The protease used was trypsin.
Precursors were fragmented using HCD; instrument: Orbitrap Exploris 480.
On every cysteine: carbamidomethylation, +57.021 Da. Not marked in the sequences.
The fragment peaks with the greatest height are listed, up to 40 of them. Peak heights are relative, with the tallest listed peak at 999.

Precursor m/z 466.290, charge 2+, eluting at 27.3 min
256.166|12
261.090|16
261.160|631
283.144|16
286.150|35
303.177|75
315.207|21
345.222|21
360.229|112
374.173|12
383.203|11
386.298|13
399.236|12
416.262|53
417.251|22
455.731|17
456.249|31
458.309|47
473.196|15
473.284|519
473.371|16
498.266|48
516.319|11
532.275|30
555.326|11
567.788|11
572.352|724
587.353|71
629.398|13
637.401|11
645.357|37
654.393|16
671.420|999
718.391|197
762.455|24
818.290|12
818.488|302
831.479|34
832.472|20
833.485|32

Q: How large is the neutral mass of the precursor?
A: M = (m/z − 1.00728) × 2 = 930.565 Da.

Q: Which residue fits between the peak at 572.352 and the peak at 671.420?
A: The peaks are 99.068 apart, matching valine (V) with residue mass 99.068.

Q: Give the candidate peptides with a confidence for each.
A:
- IFVVGLGAR [0.99]

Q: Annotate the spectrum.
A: 303.177: y(3), 416.262: y(4), 473.284: y(5), 572.352: y(6), 671.420: y(7), 818.488: y(8), 261.160: b(2), 360.229: b(3), 516.319: b(5), 629.398: b(6), 286.150: y(3)-17, 399.236: y(4)-17, 555.326: y(6)-17, 654.393: y(7)-17, 256.166: internal VVG